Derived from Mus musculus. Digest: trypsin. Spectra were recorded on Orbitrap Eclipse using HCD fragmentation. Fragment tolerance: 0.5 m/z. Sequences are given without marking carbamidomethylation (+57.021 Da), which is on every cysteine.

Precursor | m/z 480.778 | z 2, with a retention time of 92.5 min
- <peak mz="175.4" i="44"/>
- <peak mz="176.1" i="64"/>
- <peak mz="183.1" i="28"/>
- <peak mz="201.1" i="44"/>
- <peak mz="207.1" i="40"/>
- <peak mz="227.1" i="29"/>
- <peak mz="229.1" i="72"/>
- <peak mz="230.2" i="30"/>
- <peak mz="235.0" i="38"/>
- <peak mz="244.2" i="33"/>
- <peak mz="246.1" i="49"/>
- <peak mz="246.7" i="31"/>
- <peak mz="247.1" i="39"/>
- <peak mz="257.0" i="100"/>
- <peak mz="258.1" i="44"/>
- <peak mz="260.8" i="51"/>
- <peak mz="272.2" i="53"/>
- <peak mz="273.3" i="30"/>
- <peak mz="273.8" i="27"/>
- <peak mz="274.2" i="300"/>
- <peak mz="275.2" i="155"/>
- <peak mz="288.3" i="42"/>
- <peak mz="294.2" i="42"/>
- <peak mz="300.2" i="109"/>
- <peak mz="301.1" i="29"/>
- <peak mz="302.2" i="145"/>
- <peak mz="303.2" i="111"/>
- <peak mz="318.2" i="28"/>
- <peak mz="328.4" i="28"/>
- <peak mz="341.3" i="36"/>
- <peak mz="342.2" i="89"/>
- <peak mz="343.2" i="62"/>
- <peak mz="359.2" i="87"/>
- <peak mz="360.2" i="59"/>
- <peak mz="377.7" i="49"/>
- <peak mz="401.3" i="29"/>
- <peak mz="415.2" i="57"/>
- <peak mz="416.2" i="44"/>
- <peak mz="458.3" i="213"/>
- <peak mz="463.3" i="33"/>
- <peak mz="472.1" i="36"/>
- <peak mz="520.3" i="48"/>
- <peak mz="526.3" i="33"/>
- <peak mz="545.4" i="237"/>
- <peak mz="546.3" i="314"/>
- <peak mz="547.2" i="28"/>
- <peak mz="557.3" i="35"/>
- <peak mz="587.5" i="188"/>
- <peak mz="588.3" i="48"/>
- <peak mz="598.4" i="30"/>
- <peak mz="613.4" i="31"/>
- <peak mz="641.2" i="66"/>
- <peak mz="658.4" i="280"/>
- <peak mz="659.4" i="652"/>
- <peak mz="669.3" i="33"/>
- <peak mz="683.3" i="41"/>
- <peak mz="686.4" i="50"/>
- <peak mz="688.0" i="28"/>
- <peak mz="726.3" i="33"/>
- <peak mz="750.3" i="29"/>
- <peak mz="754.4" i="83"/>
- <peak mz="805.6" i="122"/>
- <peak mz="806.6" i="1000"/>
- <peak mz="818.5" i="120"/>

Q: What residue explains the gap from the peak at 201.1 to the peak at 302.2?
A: For a gap of 101.1, the match is threonine (T), with residue mass 101.0.

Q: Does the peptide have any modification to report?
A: No, there is none to report.

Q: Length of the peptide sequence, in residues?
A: Peptide length = 9 residues.

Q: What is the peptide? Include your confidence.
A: LSTGGEKLR (95%)

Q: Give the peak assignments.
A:
183.1	b(2)-H2O
201.1	b(2)
274.2	a(3)
288.3	y(2)
302.2	b(3)
341.3	b(4)-H2O
359.2	b(4)
545.4	y(4)
659.4	y(6)

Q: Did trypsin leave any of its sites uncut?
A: Yes: after K7 (1 in all).

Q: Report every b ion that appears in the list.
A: b2, b3 and b4.